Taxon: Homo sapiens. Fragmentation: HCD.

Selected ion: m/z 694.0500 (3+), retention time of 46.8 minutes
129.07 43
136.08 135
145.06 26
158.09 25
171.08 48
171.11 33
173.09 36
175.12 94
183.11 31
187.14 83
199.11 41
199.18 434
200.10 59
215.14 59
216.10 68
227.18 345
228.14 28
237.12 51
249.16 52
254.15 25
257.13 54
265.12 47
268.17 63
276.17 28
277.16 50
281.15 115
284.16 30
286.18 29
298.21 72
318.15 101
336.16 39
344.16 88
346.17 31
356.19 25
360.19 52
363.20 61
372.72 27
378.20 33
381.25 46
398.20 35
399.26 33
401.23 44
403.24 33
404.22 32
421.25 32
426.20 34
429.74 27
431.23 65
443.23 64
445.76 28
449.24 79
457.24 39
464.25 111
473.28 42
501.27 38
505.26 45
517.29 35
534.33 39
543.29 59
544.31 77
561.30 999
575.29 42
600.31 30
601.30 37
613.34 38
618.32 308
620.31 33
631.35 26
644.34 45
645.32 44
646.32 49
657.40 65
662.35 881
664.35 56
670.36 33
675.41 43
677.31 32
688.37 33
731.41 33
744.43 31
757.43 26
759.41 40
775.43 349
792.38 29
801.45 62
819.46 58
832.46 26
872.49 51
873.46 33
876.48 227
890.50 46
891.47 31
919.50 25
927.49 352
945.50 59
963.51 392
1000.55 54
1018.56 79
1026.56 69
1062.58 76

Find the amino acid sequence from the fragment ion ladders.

At charge 3+, a precursor m/z of 694.0500 gives a neutral mass of 2079.128 Da.

y ladder, starting at 19.018 for water plus a proton, read from the C-terminus:
y1 175.12: +156.10 = R
y2 276.17: +101.05 = T
y3 363.20: +87.03 = S
y4 464.25: +101.05 = T
y5 561.30: +97.05 = P
y6 662.35: +101.05 = T
y7 775.43: +113.08 = L/I
y8 876.48: +101.05 = T
y9 963.51: +87.03 = S
y10 1062.58: +99.07 = V
Beyond the last y ion, up to the whole peptide (MH+): 1017.56 = a stretch of undetermined residues

b ladder, starting at 1.007 for a proton, read from the N-terminus:
b2 227.18: +226.17 = perhaps L/I + L/I
b3 298.21: +71.03 = A
b4 399.26: +101.05 = T
b6 675.41: +276.15 = a gap that fits L/I + Y (order open)
b8 819.46: +144.05 = a gap that fits G + S (order open)
b9 890.50: +71.04 = A
b10 1018.56: +128.06 = Q

These steps get as far as [226.17 Da]AT[276.15 Da][144.05 Da]AQVSTLTPTSTR, leaving the gaps open. L stands for leucine or isoleucine, which have the same mass.

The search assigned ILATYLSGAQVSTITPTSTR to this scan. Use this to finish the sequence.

226.17: IL, 226.168 by calculation
276.15: YL, 276.147 by calculation
144.05: SG, 144.053 by calculation
Calculated mass 2079.121 Da; observed 2079.128 Da.

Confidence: high, 99%
Explained peaks: internal GA = 129.07 | immonium Y = 136.08 | internal SG = 145.06 | y(1)-NH3+ = 158.09 | internal TP-CO = 171.11 | internal AT = 173.09 | y(1)+ = 175.12 | internal TI-CO = 187.14 | internal TP = 199.11 | a(2)+ = 199.18 | internal AQ = 200.10 | internal TI = 215.14 | internal SGA = 216.10 | b(2)+ = 227.18 | internal QV = 228.14 | internal TY-CO = 237.12 | internal YL-CO = 249.16 | internal GAQ = 257.13 | internal TY = 265.12 | internal LAT-H2O = 268.17 | y(2)+ = 276.17 | internal YL = 277.16 | y(5)++ = 281.15 | internal LAT = 286.18 | b(3)+ = 298.21 | internal ATY-H2O = 318.15 | internal ATY = 336.16 | internal SGAQ = 344.16 | y(3)-NH3+ = 346.17 | internal GAQV = 356.19 | internal TYL-H2O = 360.19 | y(3)+ = 363.20 | internal TYL = 378.20 | b(4)-H2O+ = 381.25 | b(4)+ = 399.26 | y(8)-H2O++ = 429.74 | internal LATY = 449.24 | y(4)+ = 464.25 | y(5)-H2O+ = 543.29 | b(5)-H2O+ = 544.31 | y(5)+ = 561.30 | y(12)++ = 631.35 | y(6)-H2O+ = 644.34 | y(6)-NH3+ = 645.32 | b(6)-H2O+ = 657.40 | y(6)+ = 662.35 | b(6)+ = 675.41 | precursor-NH3+++ = 688.37 | b(7)-H2O+ = 744.43 | y(7)-H2O+ = 757.43 | y(7)+ = 775.43 | b(8)-H2O+ = 801.45 | b(8)+ = 819.46 | b(9)-H2O+ = 872.49 | y(8)+ = 876.48 | b(9)+ = 890.50 | y(18)++ = 927.49 | y(9)-H2O+ = 945.50 | y(9)+ = 963.51 | b(10)-H2O+ = 1000.55 | b(10)+ = 1018.56 | y(10)+ = 1062.58